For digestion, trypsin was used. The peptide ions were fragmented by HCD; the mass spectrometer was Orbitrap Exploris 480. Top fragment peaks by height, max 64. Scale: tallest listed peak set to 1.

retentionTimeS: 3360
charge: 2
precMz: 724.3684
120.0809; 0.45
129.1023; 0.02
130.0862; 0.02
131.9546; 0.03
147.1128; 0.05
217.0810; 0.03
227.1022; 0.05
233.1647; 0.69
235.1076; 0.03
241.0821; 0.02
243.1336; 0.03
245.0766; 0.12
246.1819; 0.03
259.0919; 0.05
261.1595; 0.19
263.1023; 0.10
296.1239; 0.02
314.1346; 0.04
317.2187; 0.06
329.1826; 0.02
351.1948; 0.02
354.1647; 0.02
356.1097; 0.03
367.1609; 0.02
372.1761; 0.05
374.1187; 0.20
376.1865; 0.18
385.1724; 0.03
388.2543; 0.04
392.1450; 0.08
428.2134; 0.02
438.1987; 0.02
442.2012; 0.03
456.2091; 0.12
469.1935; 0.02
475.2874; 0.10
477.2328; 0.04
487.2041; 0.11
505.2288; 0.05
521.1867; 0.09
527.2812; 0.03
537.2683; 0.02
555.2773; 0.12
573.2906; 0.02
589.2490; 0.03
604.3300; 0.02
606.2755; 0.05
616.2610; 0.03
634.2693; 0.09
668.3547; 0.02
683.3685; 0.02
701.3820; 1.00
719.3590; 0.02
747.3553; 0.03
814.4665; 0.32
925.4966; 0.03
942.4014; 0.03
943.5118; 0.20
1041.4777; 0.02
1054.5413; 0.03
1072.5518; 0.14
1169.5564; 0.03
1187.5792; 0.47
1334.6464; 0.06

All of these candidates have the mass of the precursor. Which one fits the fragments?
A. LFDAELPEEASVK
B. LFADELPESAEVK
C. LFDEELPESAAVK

LFDEELPESAAVK (C).

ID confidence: 99%
Fragment annotation: 120.08 (Imm-F); 129.10 (y1-H2O); 130.09 (y1-NH3); 147.11 (y1); 217.08 (int. ES); 227.10 (int. PE); 233.16 (a2); 235.11 (int. FD-CO); 241.08 (int. EE-H2O); 243.13 (int. EL); 245.08 (int. DE); 246.18 (y2); 259.09 (int. EE); 261.16 (b2); 263.10 (int. FD); 296.12 (int. PES-H2O); 314.13 (int. PES); 317.22 (y3); 329.18 (int. SAAV); 351.19 (y7++); 354.16 (int. EEL-H2O); 356.11 (int. DEE-H2O); 372.18 (int. EEL); 374.12 (int. DEE); 376.19 (b3); 385.17 (int. PESA); 388.25 (y4); 392.15 (int. FDE); 456.21 (int. PESAA); 475.29 (y5); 477.23 (a4); 487.20 (int. DEEL); 505.23 (b4); 521.19 (int. FDEE); 555.28 (int. PESAAV); 604.33 (y6); 606.28 (a5); 616.26 (b5-H2O); 634.27 (b5); 683.37 (y7-H2O); 701.38 (y7); 719.36 (a6); 747.36 (b6); 814.47 (y8); 925.50 (y9-H2O); 943.51 (y9); 1054.54 (y10-H2O); 1072.55 (y10); 1187.58 (y11); 1334.65 (y12)